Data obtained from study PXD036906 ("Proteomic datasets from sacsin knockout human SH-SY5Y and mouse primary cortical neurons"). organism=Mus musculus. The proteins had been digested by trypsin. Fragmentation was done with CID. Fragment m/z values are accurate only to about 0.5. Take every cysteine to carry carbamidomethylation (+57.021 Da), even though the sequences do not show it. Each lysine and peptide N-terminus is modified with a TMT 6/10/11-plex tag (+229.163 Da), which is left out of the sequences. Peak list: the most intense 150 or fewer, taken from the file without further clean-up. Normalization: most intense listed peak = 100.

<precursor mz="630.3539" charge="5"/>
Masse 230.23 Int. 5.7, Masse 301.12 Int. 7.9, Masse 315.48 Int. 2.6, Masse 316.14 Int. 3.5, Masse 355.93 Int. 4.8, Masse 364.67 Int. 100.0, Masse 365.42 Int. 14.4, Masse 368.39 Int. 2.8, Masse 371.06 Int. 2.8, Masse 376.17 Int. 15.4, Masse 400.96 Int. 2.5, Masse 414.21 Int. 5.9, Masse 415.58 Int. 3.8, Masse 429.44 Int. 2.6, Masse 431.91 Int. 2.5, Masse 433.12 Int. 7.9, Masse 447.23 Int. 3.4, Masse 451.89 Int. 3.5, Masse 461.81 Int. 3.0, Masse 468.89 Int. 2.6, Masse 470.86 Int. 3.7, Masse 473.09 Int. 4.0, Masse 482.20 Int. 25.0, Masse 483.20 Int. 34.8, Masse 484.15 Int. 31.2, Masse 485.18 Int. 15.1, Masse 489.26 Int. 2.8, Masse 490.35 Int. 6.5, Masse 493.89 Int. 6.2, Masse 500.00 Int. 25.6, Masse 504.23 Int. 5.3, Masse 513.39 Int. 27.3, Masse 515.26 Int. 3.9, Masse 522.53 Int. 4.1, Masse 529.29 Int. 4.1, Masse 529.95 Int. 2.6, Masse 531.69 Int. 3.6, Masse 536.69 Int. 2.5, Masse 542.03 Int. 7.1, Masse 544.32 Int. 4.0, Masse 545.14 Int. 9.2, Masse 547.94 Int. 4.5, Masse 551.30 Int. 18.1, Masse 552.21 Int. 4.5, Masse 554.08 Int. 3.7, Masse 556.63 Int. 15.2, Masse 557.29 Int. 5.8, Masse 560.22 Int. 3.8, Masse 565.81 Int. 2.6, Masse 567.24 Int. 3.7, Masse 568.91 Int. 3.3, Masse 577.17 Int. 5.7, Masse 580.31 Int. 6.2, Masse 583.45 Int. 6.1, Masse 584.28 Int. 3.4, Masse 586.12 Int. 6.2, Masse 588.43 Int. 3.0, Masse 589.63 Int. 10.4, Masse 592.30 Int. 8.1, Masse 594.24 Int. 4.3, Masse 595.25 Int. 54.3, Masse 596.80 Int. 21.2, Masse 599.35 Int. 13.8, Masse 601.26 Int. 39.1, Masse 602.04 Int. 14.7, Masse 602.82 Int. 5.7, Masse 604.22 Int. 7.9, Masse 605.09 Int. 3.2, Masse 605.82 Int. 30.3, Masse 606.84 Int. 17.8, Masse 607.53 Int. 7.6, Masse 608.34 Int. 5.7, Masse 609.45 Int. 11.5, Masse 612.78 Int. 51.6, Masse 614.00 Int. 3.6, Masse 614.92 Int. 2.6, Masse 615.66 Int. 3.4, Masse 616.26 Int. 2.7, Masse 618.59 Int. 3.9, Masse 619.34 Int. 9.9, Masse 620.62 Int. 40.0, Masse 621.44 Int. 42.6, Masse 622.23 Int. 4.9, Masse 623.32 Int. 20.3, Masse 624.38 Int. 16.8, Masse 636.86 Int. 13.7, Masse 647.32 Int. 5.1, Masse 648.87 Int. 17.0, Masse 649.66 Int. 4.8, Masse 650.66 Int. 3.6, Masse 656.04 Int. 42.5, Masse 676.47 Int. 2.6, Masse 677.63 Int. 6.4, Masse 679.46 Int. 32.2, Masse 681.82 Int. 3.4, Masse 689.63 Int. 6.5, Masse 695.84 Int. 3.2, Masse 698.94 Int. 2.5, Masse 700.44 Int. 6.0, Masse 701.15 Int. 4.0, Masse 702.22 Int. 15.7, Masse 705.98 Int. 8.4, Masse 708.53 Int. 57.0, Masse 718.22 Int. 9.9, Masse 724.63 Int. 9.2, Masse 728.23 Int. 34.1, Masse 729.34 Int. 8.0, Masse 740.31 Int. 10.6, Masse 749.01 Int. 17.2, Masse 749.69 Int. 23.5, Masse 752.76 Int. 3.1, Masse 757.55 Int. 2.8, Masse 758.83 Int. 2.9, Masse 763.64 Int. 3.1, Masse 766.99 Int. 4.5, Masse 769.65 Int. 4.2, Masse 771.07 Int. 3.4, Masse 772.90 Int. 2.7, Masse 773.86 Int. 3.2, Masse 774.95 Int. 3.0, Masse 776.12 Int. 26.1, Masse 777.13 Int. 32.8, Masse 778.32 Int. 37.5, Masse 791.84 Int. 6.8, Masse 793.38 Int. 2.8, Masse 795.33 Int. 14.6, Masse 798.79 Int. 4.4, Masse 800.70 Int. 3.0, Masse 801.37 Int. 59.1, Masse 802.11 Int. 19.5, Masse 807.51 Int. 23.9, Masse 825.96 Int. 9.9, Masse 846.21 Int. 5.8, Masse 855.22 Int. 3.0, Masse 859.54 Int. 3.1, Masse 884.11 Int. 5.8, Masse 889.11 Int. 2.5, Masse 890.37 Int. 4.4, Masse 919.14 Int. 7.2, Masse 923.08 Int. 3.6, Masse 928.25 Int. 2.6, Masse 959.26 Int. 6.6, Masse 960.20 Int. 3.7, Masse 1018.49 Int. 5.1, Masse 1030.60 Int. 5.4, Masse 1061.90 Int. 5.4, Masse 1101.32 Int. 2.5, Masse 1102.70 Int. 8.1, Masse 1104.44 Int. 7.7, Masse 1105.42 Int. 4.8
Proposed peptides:
1. KTGSPGGPGVGGSPGGGAAGASPSLPPSAK [0.99]
Error: +1.2 ppm
Explained intensity: 12%
Bonds covered: 10 of 29
Source protein: Cytoplasmic dynein 1 light intermediate chain 1 (Dync1li1, Q8R1Q8)
Organism: Mus musculus
Measured neutral mass: 3146.733 Da
Order taken from the database: K1-G9, G16-G20, A21-L25, P26-S28
Annotated peaks:
m/z 376.17: y1
m/z 447.23: y2
m/z 728.23: y5
m/z 592.30: y10(2+)
m/z 749.01: y15(2+)
m/z 777.13: y16(2+)
m/z 825.96: y17(2+)
m/z 599.35: b9(2+)
m/z 648.87: b10(2+)
m/z 705.98: b12(2+)
m/z 513.39: y8(2+) or b7-H2O(2+)
m/z 729.34: y5 M+1